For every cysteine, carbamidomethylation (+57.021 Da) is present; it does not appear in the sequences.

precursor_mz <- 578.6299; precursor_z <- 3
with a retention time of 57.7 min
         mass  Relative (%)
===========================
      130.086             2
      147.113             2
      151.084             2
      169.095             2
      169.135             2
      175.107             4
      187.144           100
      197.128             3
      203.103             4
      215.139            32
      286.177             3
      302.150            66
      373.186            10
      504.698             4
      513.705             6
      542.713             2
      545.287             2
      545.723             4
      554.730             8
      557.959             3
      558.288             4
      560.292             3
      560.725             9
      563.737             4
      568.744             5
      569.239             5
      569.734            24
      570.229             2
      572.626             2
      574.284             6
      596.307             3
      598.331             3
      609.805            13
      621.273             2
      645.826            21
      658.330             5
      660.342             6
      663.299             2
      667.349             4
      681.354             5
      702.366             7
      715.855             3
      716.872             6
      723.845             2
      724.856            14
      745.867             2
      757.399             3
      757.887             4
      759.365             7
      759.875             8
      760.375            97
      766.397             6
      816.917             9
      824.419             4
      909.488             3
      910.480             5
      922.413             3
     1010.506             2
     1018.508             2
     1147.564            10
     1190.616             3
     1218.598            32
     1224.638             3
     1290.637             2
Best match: TLAEQIRPEWHAPW [0.99]
Modified residues: none
Molecular formula: C81H116N22O21
Monoisotopic mass: 1732.8685 Da
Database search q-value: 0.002
Protein: Pre-mRNA-splicing factor prp5 (prp5, O13615)
Organism: Schizosaccharomyces pombe
Cleavage: one end was not made by the enzyme
Residues the ladder does not order: I6-R7, P8-W10, P13-W14
Fragment assignments:
mz,ion
169.095,internal AP
187.144,a2
197.128,b2-H2O
215.139,b2
286.177,b3
302.150,y2
373.186,y3
572.626,parent-H2O³⁺
596.307,y9²⁺
621.273,internal PEWHA
660.342,y10²⁺
681.354,b11²⁺
715.855,y11-H2O²⁺
716.872,b12²⁺
724.856,y11²⁺
760.375,y12²⁺
816.917,y13²⁺
922.413,y7
1224.638,b10

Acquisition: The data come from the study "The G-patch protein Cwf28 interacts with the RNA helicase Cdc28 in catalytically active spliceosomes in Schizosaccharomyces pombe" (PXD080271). The sample was obtained from Schizosaccharomyces pombe. Sample details: strain: h- cwf28-TAP::KanMX4; genotype: Cwf28 C-terminally TAP-tagged; material: tandem affinity purification eluate from cells; treatment: bait: Cwf28-TAP; medium: YE + 5S, 32 °C; extract: tandem affinity purification, tryptic digest. Peptides were produced with trypsin as the protease. The instrument in this experiment was LTQ Orbitrap Elite; ions were fragmented by HCD.